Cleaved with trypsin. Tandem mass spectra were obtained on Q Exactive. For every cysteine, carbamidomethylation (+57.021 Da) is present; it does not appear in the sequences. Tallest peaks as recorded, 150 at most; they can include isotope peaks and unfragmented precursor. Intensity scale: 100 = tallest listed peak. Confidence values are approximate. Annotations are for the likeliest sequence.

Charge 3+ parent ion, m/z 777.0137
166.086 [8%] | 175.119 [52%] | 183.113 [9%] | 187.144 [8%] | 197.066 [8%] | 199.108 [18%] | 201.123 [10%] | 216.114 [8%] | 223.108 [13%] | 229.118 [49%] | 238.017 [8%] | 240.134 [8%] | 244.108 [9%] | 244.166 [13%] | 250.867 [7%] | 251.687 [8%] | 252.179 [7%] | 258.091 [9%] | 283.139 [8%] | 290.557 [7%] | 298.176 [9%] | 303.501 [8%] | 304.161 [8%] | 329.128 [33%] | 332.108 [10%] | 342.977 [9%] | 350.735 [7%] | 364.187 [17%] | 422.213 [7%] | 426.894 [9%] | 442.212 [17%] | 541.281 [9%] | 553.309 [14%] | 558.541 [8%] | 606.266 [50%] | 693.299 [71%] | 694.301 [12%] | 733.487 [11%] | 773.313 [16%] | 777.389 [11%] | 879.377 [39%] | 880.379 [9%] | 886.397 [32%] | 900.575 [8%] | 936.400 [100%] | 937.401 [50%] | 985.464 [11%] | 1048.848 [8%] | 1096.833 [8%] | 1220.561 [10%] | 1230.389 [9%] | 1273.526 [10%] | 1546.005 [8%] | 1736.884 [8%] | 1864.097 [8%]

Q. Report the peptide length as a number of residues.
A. A total of 21 residues.

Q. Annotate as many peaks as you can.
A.
m/z 936.400: y8+
m/z 693.299: y6+
m/z 175.119: y1+
m/z 606.266: y5+
m/z 937.401: y8+ iso1
m/z 229.118: b2+
m/z 879.377: y7+
m/z 329.128: PCA internal
m/z 886.397: b8+
m/z 442.212: PCAL internal
m/z 773.313: b7+
m/z 694.301: y6+ iso1
m/z 985.464: b9+
m/z 201.123: a2+
m/z 332.108: DES internal
m/z 1273.526: y11+
m/z 880.379: y7+ iso1
m/z 244.108: GW internal
m/z 258.091: PC internal
m/z 541.281: PCALV internal
m/z 216.114: GW-CO internal
m/z 304.161: y2+

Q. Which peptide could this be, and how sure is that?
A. LDESPCALVASSYGWSGNMER - confident